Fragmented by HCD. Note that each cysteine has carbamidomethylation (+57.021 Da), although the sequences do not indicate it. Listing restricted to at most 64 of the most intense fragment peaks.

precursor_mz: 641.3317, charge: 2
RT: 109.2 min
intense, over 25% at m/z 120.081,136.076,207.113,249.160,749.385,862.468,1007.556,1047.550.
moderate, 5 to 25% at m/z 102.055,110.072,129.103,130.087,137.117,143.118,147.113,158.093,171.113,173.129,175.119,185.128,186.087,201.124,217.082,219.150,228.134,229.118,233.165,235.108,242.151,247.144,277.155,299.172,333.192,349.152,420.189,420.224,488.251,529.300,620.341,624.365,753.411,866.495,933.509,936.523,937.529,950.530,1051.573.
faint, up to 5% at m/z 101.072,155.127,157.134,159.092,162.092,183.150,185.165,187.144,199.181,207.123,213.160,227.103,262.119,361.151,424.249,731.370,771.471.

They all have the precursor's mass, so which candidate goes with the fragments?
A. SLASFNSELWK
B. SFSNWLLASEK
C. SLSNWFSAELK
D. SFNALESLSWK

D: SFNALESLSWK.

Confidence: firm, 99%
Matched peaks:
- 147.113: y1 +K
- 333.192: y2 +W
- 420.224: y3 +S
- 620.341: y5 +SL
- 749.385: y6 +E
- 862.468: y7 +L
- 933.509: y8 +A
- 1047.550: y9 +N
- 235.108: b2 +SF
- 349.152: b3 +N
- 420.189: b4 +A
- 129.103: y1-18
- 130.087: y1-17
- 731.370: y6-18
- 207.113: a2
- 157.134: AL-28 internal
- 158.093: NA-28 internal
- 173.129: SL-28 internal
- 185.128: AL internal
- 186.087: NA internal
- 201.124: SL internal
- 217.082: ES internal
- 262.119: FN internal
- 299.172: NAL internal
- 102.055: immonium E
- 120.081: immonium F
- 159.092: immonium W